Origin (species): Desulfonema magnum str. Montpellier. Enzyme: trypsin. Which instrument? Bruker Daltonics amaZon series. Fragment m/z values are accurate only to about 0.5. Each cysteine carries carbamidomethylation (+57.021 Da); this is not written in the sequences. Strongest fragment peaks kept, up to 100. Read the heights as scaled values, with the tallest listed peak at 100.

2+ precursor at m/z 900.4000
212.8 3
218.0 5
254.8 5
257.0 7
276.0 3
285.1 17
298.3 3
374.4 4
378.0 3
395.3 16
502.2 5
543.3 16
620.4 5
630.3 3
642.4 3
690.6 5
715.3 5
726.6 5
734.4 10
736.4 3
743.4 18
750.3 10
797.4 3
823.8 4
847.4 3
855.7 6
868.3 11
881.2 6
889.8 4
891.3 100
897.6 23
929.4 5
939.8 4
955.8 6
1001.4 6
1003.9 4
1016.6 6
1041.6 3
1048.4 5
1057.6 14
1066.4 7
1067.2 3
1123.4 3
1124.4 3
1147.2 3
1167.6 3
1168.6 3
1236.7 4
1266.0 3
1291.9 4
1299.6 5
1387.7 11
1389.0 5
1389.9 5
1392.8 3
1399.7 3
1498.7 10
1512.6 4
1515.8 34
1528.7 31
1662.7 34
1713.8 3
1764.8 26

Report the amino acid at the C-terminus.
Arginine, i.e. R.

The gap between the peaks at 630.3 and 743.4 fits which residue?
That is a gap of 113.1, so it matches leucine or isoleucine (L/I) (residue mass 113.1).

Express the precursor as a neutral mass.
Result 1798.785 Da; calc: (m/z − 1.00728) × 2.

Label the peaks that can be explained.
502.2: y4, 734.4: y6 +TM, 897.6: y7 +Y, 1057.6: y8 +C, 1387.7: y11 +GCI, 1515.8: y12 +Q, 1662.7: y13 +F, 285.1: b2 +HF, 630.3: b5 +QGC, 743.4: b6 +I, 1066.4: b8 +CY, 1167.6: b9 +T, 1399.7: b11 +MT, 1528.7: b12 +E, 1498.7: y12-NH3, 395.3: b3-H2O, 1048.4: b8-H2O, 715.3: a6, 891.3: precursor-H2O++, 1067.2: b8 iso1

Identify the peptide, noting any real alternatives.
HFQGCICYTMTEPR, probability 99%

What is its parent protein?
Pyruvate carboxylase subunit B, PycB-like (dnm_059070, A0A975GQF6), residues 159 to 172.